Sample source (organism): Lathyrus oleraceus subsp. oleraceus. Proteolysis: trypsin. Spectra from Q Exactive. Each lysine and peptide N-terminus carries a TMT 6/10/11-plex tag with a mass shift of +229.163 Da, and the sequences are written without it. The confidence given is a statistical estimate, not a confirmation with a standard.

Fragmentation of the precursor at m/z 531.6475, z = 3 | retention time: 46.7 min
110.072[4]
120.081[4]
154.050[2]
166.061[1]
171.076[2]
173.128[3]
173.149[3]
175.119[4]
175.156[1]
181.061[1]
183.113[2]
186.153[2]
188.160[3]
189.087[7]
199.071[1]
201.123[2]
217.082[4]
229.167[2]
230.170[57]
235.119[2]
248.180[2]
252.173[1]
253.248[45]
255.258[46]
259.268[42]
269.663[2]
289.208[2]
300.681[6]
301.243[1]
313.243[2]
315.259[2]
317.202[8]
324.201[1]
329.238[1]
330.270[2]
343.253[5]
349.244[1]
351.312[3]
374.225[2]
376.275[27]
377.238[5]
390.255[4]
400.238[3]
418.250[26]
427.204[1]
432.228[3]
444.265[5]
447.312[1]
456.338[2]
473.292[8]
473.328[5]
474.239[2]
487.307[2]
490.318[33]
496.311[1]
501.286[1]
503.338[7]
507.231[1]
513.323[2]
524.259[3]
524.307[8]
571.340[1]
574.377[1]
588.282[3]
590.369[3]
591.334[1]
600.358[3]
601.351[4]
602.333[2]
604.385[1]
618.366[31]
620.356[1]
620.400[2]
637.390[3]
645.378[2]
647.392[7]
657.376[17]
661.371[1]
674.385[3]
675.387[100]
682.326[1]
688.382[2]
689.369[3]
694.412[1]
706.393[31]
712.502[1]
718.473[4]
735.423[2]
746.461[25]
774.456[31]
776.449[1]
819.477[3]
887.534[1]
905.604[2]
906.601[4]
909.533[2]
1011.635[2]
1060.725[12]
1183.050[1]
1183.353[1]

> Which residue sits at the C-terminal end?
K = lysine.

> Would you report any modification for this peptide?
No.

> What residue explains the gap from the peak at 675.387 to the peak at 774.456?
The observed gap, 99.069, agrees with the residue mass of valine (V), 99.068.

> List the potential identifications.
STISGVISENK
Estimated confidence: 99%

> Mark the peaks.
internal IS-CO at 173.13, internal IS-H2O at 183.11, internal SE-CO at 189.09, internal SE-H2O at 199.07, internal IS at 201.12, internal SE at 217.08, tag ion at 230.17, a1 at 289.21, b1 at 317.20, y1 at 376.28, a2 at 390.26, b2-H2O at 400.24, b2 at 418.25, y2-NH3 at 473.29, y2 at 490.32, a3 at 503.34, b3-H2O at 513.32, a4 at 590.37, b4-H2O at 600.36, y3-H2O at 601.35, y3-NH3 at 602.33, b4 at 618.37, a5 at 647.39, b5-H2O at 657.38, b5 at 675.39, y4-H2O at 688.38, y4-NH3 at 689.37, y4 at 706.39, a6 at 746.46, b6 at 774.46, y5 at 819.48, b7 at 887.53

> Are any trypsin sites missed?
There are none.

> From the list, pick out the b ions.
b1, b2, b4, b5, b6 and b7.

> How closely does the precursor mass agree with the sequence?
m/z calculated: 531.6468. Resulting error: +1.2 ppm.